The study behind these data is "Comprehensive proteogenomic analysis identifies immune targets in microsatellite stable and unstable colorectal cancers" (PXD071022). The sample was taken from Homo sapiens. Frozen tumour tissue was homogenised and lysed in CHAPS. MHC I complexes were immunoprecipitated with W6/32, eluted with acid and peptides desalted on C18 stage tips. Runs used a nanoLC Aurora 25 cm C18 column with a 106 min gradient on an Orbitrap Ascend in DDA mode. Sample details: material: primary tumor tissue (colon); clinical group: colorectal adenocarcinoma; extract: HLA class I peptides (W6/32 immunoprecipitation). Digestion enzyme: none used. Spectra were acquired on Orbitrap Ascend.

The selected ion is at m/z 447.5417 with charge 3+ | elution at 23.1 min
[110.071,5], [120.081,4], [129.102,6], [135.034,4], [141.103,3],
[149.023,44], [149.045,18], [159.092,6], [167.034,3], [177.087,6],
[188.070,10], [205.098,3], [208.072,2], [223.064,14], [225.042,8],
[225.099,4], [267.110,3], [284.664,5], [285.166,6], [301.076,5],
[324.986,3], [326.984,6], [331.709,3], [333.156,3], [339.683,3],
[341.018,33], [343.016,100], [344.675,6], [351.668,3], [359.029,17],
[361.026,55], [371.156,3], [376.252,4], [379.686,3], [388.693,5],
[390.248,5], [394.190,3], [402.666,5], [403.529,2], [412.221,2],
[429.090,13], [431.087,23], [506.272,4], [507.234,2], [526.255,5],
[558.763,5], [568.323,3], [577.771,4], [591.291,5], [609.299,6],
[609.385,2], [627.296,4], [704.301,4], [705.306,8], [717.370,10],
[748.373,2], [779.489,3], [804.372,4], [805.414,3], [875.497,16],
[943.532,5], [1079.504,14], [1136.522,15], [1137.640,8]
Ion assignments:
mz,ion
205.10,y1
558.76,y9^2+
627.30,y10^2+
225.10,b2
1079.50,b9
1136.52,b10
110.07,H immonium
159.09,W immonium
Best match: SHDRPRNSEGW (confidence 90%)
Theoretical neutral mass: 1339.6018 Da | Precursor mass error: +1.1 ppm | Share of listed intensity explained: 9% | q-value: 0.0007 | Species: Homo sapiens | Precursor neutral mass: 1339.603 Da